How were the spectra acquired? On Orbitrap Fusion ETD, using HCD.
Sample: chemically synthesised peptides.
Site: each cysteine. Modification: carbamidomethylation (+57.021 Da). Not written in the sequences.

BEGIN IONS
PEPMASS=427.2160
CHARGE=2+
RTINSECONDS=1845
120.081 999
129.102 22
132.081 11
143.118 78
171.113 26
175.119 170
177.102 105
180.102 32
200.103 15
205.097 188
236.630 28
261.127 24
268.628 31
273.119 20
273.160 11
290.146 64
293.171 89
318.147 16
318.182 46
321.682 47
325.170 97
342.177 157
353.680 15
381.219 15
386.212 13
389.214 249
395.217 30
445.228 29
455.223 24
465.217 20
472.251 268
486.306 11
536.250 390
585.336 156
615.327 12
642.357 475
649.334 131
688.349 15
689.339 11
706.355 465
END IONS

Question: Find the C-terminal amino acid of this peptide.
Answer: R, that is, arginine.

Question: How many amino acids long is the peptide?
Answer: The peptide has 7 residues.

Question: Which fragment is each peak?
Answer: y1+ 175.119, y2+ 290.146, y3+ 389.214, y4+ 536.250, y4++ 268.628, y5+ 649.334, y5++ 325.170, y6+ 706.355, y6++ 353.680, b2+ 205.097, b3+ 318.182, b4+ 465.217, y2-NH3+ 273.119, y4-CH4SO+ 472.251, y4-CH4SO++ 236.630, y5-CH4SO+ 585.336, y5-CH4SO++ 293.171, y6-CH4SO+ 642.357, y6-H2O+ 688.349, y6-CH4SO++ 321.682, a2+ 177.102, p-CH4SO++ 395.217, internal-GL-CO 143.118, internal-GL 171.113, internal-LM(+15.99) 261.127, internal-GLM(+15.99) 318.147, F immonium 120.081

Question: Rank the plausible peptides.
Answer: {"FGLM(+15.99)VDR": "99%"}

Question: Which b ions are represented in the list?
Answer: b2, b3 and b4.

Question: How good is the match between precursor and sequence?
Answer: The calculated m/z equals 427.2155; accordingly, the error equals +1.3 ppm.

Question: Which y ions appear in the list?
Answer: y1, y2, y3, y4, y5 and y6.